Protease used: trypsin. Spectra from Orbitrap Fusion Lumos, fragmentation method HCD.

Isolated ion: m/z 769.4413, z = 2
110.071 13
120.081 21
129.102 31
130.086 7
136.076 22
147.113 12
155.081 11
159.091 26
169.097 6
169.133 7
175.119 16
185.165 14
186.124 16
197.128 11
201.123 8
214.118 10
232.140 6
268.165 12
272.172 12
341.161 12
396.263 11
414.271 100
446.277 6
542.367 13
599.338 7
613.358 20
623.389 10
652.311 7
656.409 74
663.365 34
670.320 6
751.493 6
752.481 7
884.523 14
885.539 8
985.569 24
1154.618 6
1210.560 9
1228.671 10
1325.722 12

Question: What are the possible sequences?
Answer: LVPGWTK[Succinyl]PITIGR
Estimated confidence: 90%

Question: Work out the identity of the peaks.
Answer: 656.409 y6; 663.365 y11^2; 159.091 immonium W; 985.569 y8; 175.119 y1; 884.523 y7; 185.165 a2; 1325.722 y11; 341.161 internal PGW; 1228.671 y10; 670.320 internal PGWTK[Succinyl]; 1154.618 y9-17; 232.140 y2; 446.277 y4

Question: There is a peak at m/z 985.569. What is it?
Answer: m/z 985.569, ion y8, the last 8 residues (TKPITIGR), charge 1+.

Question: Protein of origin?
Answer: Isocitrate dehydrogenase [NADP], mitochondrial (IDH2, P48735), residues 160 to 172.

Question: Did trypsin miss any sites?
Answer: No missed sites.